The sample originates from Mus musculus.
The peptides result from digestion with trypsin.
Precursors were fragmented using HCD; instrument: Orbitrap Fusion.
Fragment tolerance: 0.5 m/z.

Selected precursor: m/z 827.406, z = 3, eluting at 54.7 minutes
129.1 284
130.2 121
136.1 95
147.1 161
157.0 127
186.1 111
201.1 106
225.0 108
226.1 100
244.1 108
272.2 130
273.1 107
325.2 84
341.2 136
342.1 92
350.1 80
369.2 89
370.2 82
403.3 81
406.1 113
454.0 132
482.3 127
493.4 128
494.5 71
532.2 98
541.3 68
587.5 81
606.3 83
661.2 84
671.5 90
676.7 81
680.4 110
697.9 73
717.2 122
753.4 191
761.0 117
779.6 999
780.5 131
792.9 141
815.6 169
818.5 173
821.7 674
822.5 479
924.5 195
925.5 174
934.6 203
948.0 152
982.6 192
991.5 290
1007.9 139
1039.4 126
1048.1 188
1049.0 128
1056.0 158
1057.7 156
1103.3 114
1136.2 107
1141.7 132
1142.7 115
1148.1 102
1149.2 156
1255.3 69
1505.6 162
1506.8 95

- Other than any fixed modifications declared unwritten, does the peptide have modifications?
  No reportable modification.

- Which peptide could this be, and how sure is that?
  QGSLINSFKPSGPTAASCQLSSGDK (high)

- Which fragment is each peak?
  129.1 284 y1-18
130.2 121 ?
136.1 95 ?
147.1 161 y1
157.0 127 ?
186.1 111 b2
201.1 106 ?
225.0 108 ?
226.1 100 ?
244.1 108 y2-18
272.2 130 ?
273.1 107 ?
325.2 84 ?
341.2 136 ?
342.1 92 ?
350.1 80 ?
369.2 89 b4-17
370.2 82 ?
403.3 81 ?
406.1 113 y4
454.0 132 ?
482.3 127 b5-17
493.4 128 y5
494.5 71 ?
532.2 98 ?
541.3 68 ?
587.5 81 ?
606.3 83 y6
661.2 84 y14^2+
671.5 90 ?
676.7 81 ?
680.4 110 ?
697.9 73 ?
717.2 122 ?
753.4 191 y16^2+
761.0 117 ?
779.6 999 ?
780.5 131 ?
792.9 141 ?
815.6 169 ?
818.5 173 ?
821.7 674 precursor-18^3+
822.5 479 ?
924.5 195 y9
925.5 174 ?
934.6 203 y19^2+
948.0 152 ?
982.6 192 ?
991.5 290 y20^2+
1007.9 139 ?
1039.4 126 ?
1048.1 188 y21^2+
1049.0 128 ?
1056.0 158 ?
1057.7 156 ?
1103.3 114 ?
1136.2 107 ?
1141.7 132 ?
1142.7 115 ?
1148.1 102 y23^2+
1149.2 156 ?
1255.3 69 ?
1505.6 162 y16
1506.8 95 y16 isotope

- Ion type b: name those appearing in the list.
  b2.

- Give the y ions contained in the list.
  y1, y4, y5, y6, y9, y14, y16, y19, y20, y21 and y23.

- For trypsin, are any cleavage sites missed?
  Zero missed sites.